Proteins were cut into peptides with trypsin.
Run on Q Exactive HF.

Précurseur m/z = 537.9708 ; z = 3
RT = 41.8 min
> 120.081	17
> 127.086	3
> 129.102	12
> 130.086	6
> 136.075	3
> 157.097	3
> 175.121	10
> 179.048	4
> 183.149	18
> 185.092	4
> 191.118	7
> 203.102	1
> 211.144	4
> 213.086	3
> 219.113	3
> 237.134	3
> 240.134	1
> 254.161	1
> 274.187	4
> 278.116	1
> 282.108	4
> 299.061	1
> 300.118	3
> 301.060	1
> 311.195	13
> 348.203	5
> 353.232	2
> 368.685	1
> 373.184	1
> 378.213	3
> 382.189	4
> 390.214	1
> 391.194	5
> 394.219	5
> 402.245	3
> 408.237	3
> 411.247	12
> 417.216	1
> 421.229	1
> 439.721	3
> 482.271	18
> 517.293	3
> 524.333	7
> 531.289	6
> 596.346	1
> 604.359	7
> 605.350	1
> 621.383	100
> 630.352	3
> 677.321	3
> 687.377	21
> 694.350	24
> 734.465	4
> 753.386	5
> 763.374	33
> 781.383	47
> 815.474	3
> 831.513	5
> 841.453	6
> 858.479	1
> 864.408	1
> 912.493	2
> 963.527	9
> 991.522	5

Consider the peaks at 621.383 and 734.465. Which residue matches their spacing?
The two peaks differ by 113.082; this matches leucine or isoleucine (L/I), residue mass 113.084.

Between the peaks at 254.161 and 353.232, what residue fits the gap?
Observed difference: 99.071. Matching residue: valine (V). Residue mass: 99.068.

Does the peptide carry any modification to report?
The answer is no.

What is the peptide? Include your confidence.
RPVEPDSPIPLHVR
Confidence: 0.99
Other contenders: none in contention

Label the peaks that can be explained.
175.121  y1
274.187  y2
411.247  y3
524.333  y4
621.383  y5
311.195  y5²⁺
734.465  y6
831.513  y7
517.293  y9²⁺
254.161  b2
353.232  b3
482.271  b4
694.350  b6
781.383  b7
391.194  b7²⁺
439.721  b8²⁺
991.522  b9
394.219  y3-NH3
604.359  y5-NH3
237.134  b2-NH3
677.321  b6-NH3
763.374  b7-H2O
382.189  b7-H2O²⁺
753.386  a7
963.527  a9
157.097  int SP-CO
183.149  int PI-CO
185.092  int SP
211.144  int PI
213.086  int PD
282.108  int PDS-H2O
300.118  int PDS
348.203  int PLH

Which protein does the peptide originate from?
Maltase (DPMN_083432, A0A9D3Y8W0), residues 1769 to 1782.